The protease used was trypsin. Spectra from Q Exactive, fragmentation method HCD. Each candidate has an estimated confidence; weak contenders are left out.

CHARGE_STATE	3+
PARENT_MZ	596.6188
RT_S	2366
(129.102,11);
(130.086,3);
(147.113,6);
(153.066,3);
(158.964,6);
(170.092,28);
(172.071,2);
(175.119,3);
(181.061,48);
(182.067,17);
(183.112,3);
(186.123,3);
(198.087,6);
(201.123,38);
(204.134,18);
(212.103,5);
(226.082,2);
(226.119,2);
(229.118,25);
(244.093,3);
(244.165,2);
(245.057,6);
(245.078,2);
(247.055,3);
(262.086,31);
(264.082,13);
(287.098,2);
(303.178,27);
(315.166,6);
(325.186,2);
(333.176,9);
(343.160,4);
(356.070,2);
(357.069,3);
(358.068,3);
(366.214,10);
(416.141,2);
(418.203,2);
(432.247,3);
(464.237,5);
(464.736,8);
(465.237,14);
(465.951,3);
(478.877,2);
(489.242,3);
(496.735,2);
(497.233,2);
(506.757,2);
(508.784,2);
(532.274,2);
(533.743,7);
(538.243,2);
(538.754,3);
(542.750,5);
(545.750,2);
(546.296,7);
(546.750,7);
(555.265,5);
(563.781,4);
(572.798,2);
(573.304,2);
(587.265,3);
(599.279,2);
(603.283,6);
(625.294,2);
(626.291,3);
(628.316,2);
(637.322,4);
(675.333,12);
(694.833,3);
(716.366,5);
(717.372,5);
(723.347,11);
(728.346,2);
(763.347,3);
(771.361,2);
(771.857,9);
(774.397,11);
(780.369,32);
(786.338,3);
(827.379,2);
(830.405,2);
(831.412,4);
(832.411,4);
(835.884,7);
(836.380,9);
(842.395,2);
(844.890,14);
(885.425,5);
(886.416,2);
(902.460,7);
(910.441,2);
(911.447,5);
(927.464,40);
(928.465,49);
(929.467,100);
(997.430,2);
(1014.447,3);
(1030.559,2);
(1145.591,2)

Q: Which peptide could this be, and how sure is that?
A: VENGDENKQVENVEGK
Confidence: 99%

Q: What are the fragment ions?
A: 129.102 [y1-H2O], 130.086 [y1-NH3], 147.113 [y1], 186.123 [y2-H2O], 201.123 [a2], 204.134 [y2], 229.118 [b2], 287.098 [internal-NGD], 315.166 [a3], 333.176 [y3], 343.160 [b3], 416.141 [internal-ENGD], 432.247 [y4], 546.296 [y5], 572.798 [y10²⁺], 573.304 [y10²⁺ isotope], 628.316 [y11-H2O²⁺], 637.322 [y11²⁺], 675.333 [y6], 694.833 [y12²⁺], 723.347 [y13²⁺], 728.346 [b13²⁺], 771.361 [y14-H2O²⁺], 771.857 [y14-NH3²⁺], 774.397 [y7], 780.369 [y14²⁺], 835.884 [y15-H2O²⁺], 836.380 [y15-NH3²⁺], 844.890 [y15²⁺], 885.425 [y8-NH3], 902.460 [y8], 997.430 [b9-NH3], 1014.447 [b9], 1030.559 [y9]